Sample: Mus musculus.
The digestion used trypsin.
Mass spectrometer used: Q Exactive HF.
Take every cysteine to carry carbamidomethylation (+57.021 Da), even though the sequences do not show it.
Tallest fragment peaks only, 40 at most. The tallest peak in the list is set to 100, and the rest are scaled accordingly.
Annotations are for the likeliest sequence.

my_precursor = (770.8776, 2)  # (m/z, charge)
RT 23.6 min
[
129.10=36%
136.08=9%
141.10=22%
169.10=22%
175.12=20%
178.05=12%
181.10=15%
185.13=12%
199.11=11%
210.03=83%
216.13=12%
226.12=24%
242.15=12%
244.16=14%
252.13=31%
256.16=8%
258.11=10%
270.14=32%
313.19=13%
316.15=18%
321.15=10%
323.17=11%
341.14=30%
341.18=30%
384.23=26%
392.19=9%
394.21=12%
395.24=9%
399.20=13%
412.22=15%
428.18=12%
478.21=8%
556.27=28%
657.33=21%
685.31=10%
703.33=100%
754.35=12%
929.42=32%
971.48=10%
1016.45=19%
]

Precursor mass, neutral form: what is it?
M = (m/z − 1.00728) × 2 = 1539.741 Da.

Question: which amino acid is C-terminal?
E, that is, glutamate.

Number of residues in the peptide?
Number of residues: 15.

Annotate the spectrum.
* 478.21 = y4
* 703.33 = y6 +PQ
* 929.42 = y8 +PE
* 1016.45 = y9 +S
* 169.10 = b2 +AP
* 270.14 = b3 +T
* 341.18 = b4 +A
* 412.22 = b5 +A
* 685.31 = y6-H2O
* 556.27 = y10-H2O++
* 252.13 = b3-H2O
* 323.17 = b4-H2O
* 394.21 = b5-H2O
* 141.10 = a2
* 242.15 = a3
* 313.19 = a4
* 384.23 = a5
* 181.10 = int. PT-H2O
* 185.13 = int. AL
* 199.11 = int. PT
* 216.13 = int. SK
* 226.12 = int. PQ
* 256.16 = int. AAL
* 341.14 = int. PQD
* 428.18 = int. PQDS

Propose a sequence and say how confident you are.
APTAALSPEPQDSKE
Certainty: confident
Other possibilities: none in contention

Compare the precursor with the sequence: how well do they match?
-0.7 ppm, based on a calculated m/z of 770.8781.